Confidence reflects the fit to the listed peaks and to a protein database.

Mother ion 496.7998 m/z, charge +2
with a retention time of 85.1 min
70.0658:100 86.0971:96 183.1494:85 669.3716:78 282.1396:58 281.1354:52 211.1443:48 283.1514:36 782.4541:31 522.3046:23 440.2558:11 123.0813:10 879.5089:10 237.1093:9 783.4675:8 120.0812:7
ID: IPIFSLFR, 99%
Calculated mass: 991.5855 Da | Error: -0.4 ppm | Bond coverage: 4 of 7 | Protein's organism: Homo sapiens | Precursor neutral mass: 991.585 Da
Peak assignments: 70.0658 immonium P; 86.0971 immonium L/I; 120.0812 immonium F; 183.1494 a2+; 211.1443 b2+; 440.2558 y7++; 522.3046 y4+; 669.3716 y5+; 782.4541 y6+; 879.5089 y7+

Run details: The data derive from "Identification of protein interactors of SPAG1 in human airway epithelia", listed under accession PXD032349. organism=Homo sapiens. Protease: trypsin. Instrument: Q Exactive HF, HCD.